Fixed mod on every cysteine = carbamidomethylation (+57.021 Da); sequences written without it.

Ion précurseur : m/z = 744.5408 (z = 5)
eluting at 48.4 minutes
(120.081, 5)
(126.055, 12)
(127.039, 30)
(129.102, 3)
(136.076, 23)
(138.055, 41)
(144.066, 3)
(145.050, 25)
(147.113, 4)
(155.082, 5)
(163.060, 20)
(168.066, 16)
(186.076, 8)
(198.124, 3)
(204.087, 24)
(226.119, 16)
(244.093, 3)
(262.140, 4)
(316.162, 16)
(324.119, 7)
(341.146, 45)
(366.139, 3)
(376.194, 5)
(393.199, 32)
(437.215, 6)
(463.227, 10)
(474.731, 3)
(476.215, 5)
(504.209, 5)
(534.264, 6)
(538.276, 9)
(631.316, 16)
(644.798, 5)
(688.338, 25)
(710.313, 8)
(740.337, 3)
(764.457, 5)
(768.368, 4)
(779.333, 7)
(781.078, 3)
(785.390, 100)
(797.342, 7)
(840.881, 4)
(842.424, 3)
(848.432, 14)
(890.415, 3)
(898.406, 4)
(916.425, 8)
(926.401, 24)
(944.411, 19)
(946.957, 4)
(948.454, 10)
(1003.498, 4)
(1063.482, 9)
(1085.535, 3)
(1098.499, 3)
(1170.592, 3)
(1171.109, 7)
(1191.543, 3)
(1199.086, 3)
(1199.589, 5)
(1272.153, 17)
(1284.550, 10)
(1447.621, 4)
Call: unassigned

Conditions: Digestion protease: trypsin. Fragment spectra were generated by HCD and measured on Q Exactive.